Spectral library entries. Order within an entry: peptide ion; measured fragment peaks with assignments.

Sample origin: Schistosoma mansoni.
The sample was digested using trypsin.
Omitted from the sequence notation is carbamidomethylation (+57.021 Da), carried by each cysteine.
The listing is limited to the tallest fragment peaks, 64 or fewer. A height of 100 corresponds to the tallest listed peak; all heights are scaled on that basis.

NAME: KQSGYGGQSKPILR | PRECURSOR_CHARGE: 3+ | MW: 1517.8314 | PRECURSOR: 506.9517
Ion m/z | abundance | ion
105.061 | 1 | 
110.071 | 14 | 
112.437 | 2 | 
112.632 | 2 | 
112.636 | 2 | 
115.087 | 6 | 
119.206 | 1 | 
126.937 | 2 | 
128.153 | 3 | 
129.102 | 100 | 
130.086 | 3 | 
136.076 | 25 | Y immonium
141.103 | 2 | 
143.082 | 2 | 
147.113 | 10 | 
158.093 | 2 | y1-NH3
171.077 | 2 | 
171.113 | 2 | 
175.119 | 22 | y1
188.869 | 1 | 
193.098 | 3 | 
198.087 | 2 | int. QS-H2O
198.124 | 3 | int. SK-H2O
198.265 | 4 | 
198.276 | 12 | 
205.098 | 2 | 
216.099 | 2 | int. QS
216.135 | 8 | int. SK
222.124 | 3 | 
225.099 | 2 | 
239.151 | 2 | b2-H2O
240.135 | 8 | b2-NH3
243.334 | 2 | 
258.145 | 2 | 
269.788 | 2 | 
288.204 | 3 | y2
288.343 | 2 | 
303.502 | 2 | 
322.188 | 3 | 
394.690 | 5 | b8-H2O^2
394.732 | 8 | 
394.770 | 8 | 
394.796 | 4 | 
401.290 | 3 | y3
420.994 | 4 | 
498.340 | 96 | y4
529.882 | 2 | 
529.928 | 2 | 
546.015 | 2 | 
562.617 | 3 | 
597.312 | 10 | 
626.434 | 13 | y5
695.458 | 3 | y6-H2O
713.468 | 32 | y6
741.319 | 3 | 
764.467 | 3 | 
797.461 | 11 | 
806.382 | 5 | b8
898.549 | 4 | y8
954.783 | 4 | 
955.572 | 29 | y9
1175.641 | 4 | 
1318.834 | 5 | 
P(correct): 99%

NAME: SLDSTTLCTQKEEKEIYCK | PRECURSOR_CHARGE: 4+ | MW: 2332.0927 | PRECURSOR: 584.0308
Ion m/z | abundance | ion
171.077 | 2 | 
173.129 | 100 | a2
175.071 | 9 | int. DS-CO
175.108 | 2 | 
175.119 | 2 | 
183.113 | 2 | b2-H2O
185.056 | 2 | int. DS-H2O
185.092 | 5 | 
187.144 | 6 | int. TL-CO
201.123 | 17 | b2
203.066 | 4 | int. DS
207.114 | 2 | 
215.140 | 2 | int. TL
229.118 | 6 | int. LD
240.098 | 1 | 
240.135 | 3 | 
244.166 | 5 | 
249.160 | 10 | int. IY-CO
258.109 | 1 | 
268.094 | 4 | 
272.124 | 2 | 
273.055 | 2 | 
277.155 | 8 | int. IY
284.161 | 1 | 
286.103 | 8 | 
289.133 | 2 | y2-H2O
307.143 | 16 | y2
316.151 | 3 | b3
324.102 | 3 | int. YC
331.198 | 2 | 
351.130 | 1 | 
369.142 | 4 | 
387.152 | 7 | 
401.113 | 9 | 
410.196 | 2 | 
470.207 | 14 | y3
527.319 | 10 | 
592.290 | 4 | 
655.415 | 4 | 
678.350 | 3 | 
712.332 | 6 | y5
768.498 | 1 | 
808.380 | 6 | y12^2
818.382 | 6 | 
819.386 | 17 | 
827.394 | 3 | 
840.430 | 6 | y6
889.416 | 4 | 
890.422 | 10 | 
933.461 | 2 | 
938.431 | 3 | 
969.470 | 6 | y7
1098.517 | 11 | y8
1102.603 | 2 | 
1189.568 | 1 | 
1226.605 | 3 | y9
1309.618 | 2 | 
1310.604 | 2 | 
1337.645 | 1 | y10-NH3
1455.712 | 5 | y11
1608.237 | 2 | 
1608.463 | 2 | 
1728.835 | 7 | y13
1829.878 | 6 | y14
P(correct): 99%

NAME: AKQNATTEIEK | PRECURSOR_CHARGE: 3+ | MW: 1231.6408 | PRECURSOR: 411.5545
Ion m/z | abundance | ion
86.096 | 23 | L/I immonium
87.056 | 2 | N immonium
99.770 | 2 | 
101.108 | 3 | K immonium
102.055 | 12 | E immonium
110.060 | 2 | 
110.072 | 9 | 
129.102 | 100 | y1-H2O
130.086 | 19 | y1-NH3
136.076 | 6 | 
147.113 | 31 | y1
167.082 | 2 | 
167.093 | 3 | 
175.119 | 6 | 
178.061 | 3 | 
185.092 | 7 | int. TT-H2O
187.144 | 9 | 
195.088 | 3 | 
199.847 | 6 | 
200.140 | 6 | b2
201.135 | 11 | 
203.103 | 8 | int. TT
215.139 | 9 | int. EI-CO
222.124 | 5 | 
226.082 | 6 | 
231.098 | 20 | int. TE
234.632 | 3 | 
239.151 | 2 | 
240.134 | 12 | 
243.109 | 3 | int. QN
243.134 | 4 | int. EI
249.099 | 5 | 
258.145 | 29 | y2-H2O
276.155 | 25 | y2
297.120 | 3 | 
309.157 | 2 | 
313.188 | 2 | 
328.199 | 3 | b3
332.145 | 4 | int. TTE
335.151 | 2 | 
344.182 | 6 | int. TEI
382.172 | 3 | 
389.239 | 31 | y3
399.198 | 3 | 
425.213 | 11 | b4-NH3
442.240 | 15 | b4
449.239 | 2 | 
455.213 | 3 | 
460.255 | 3 | 
473.227 | 3 | int. TEIE
496.253 | 4 | b5-NH3
500.273 | 15 | y4-H2O
513.278 | 8 | b5
516.280 | 2 | 
518.282 | 20 | y4
528.752 | 3 | 
588.259 | 9 | 
619.330 | 50 | y5
684.359 | 4 | 
720.378 | 21 | y6
723.361 | 2 | 
726.388 | 2 | 
806.413 | 3 | 
1091.928 | 3 | 
P(correct): 99%

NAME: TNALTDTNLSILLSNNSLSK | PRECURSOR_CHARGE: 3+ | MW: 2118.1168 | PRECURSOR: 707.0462
Ion m/z | abundance | ion
147.112 | 5 | y1
154.230 | 4 | 
157.097 | 4 | 
157.133 | 6 | int. AL-CO
159.092 | 25 | 
159.703 | 4 | 
171.112 | 6 | 
173.128 | 6 | int. LS-CO
175.119 | 19 | 
179.050 | 4 | 
183.149 | 5 | 
185.128 | 4 | int. AL
193.097 | 9 | 
198.086 | 6 | b2-H2O
199.180 | 12 | 
199.496 | 28 | 
201.123 | 11 | int. LS
202.082 | 9 | int. SN
204.133 | 4 | 
215.139 | 7 | int. LT
216.097 | 47 | b2
217.082 | 6 | int. TD
234.145 | 6 | y2
238.303 | 5 | 
287.134 | 44 | b3
303.524 | 6 | 
347.230 | 5 | y3
371.240 | 5 | 
372.222 | 5 | 
437.098 | 5 | 
504.123 | 5 | 
507.865 | 5 | 
517.401 | 5 | 
524.204 | 5 | 
545.257 | 6 | 
619.353 | 8 | 
653.408 | 42 | 
662.346 | 14 | y6
728.261 | 7 | 
749.377 | 100 | y7
787.408 | 16 | 
845.442 | 7 | y8-NH3
862.461 | 90 | y8
900.490 | 12 | 
931.623 | 9 | 
944.469 | 11 | b9
975.547 | 45 | y9
976.538 | 12 | 
1008.596 | 8 | 
1011.547 | 12 | 
1013.487 | 11 | b10-H2O
1027.766 | 9 | 
1431.208 | 9 | 
1569.056 | 10 | 
P(correct): 99%